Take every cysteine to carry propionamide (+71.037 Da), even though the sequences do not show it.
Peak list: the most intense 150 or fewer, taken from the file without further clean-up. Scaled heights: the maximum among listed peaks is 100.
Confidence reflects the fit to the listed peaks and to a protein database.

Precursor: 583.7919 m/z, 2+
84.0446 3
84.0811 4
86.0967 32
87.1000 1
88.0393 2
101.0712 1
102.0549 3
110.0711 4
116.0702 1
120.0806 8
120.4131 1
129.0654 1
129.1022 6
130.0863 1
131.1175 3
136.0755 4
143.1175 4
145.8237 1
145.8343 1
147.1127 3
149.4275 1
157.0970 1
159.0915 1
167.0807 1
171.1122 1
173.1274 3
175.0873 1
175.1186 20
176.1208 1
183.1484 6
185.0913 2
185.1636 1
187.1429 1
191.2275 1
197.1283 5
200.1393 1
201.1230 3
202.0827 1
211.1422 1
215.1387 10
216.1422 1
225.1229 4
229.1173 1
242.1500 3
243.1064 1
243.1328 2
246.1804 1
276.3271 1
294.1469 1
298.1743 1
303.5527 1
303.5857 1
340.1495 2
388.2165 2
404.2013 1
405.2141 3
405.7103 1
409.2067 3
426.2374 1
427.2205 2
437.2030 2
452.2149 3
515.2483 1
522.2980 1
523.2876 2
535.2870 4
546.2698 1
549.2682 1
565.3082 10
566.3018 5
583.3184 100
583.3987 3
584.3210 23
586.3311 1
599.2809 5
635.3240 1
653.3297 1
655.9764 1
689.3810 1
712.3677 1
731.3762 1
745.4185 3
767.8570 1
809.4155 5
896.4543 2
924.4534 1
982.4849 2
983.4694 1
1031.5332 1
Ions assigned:
147.1127 → y1
294.1469 → y2
452.2149 → y4
599.2809 → y5
712.3677 → y6
809.4155 → y7
405.2141 → y7^2
924.4534 → y8
243.1328 → b2
129.1022 → y1-18
130.0863 → y1-17
388.2165 → y4-64
535.2870 → y5-64
745.4185 → y7-64
225.1229 → b2-18
340.1495 → b3-18
437.2030 → b4-18
102.0549 → a1
215.1387 → a2
84.0446 → immonium E-18
84.0811 → immonium K-17
86.0967 → immonium L/I
88.0393 → immonium D
120.0806 → immonium F
87.1000 → immonium L/I iso1
216.1422 → a2 iso1
Candidates:
  EIDPIFGTM[Oxidation]K (0.99)
Chemical formula: C52H83N11O17S; Error: +0.3 ppm; Matched intensity: 31%; Bond coverage: 7 of 9; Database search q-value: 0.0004; From protein: Amino acid transporter heavy chain SLC3A1 (SLC3A1, Q3SZF7); Protein positions: 182-191

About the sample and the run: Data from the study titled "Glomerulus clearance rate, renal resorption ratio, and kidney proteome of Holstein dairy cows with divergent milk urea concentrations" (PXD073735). In terms of species, the sample is from Bos taurus. Experimental condition: strain: German Holstein; material: kidney cortex and medulla; medium: total mixed ration, 15% crude protein. The peptides come from proteins digested with trypsin. The instrument in this experiment was Q Exactive HF.